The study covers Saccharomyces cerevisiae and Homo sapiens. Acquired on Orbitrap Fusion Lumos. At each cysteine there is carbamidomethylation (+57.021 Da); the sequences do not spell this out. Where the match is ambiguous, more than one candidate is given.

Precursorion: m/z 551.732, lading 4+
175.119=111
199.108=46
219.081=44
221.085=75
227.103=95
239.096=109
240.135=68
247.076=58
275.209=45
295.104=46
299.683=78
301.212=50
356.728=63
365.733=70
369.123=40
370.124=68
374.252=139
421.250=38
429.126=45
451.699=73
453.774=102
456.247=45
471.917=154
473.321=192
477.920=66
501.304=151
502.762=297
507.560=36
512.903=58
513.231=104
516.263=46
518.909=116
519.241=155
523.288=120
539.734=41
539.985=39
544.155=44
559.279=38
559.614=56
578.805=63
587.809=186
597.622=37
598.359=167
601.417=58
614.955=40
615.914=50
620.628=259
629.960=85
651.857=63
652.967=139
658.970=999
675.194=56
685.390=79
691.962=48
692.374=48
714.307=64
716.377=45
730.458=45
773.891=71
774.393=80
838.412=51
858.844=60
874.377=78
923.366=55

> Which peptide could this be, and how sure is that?
1. MDS[Phospho]DEDEKEGEEEKVAKR (confidence 99%)

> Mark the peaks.
y1: 175.119
a2: 219.081
b2: 247.076
y5++: 301.212
y6-H2O++: 356.728
y6++: 365.733
y3: 374.252
y7-H2O++: 421.250
y4: 473.321
y12+++: 477.920
y13+++: 516.263
y9++: 523.288
y14+++: 559.279
y14+++ iso1: 559.614
y10-H2O++: 578.805
y10++: 587.809
y15+++: 597.622
y5: 601.417
y11++: 651.857
b6-H3PO4: 675.194
y12++: 716.377
y6: 730.458
y13++: 773.891
y13++ iso1: 774.393
y14++: 838.412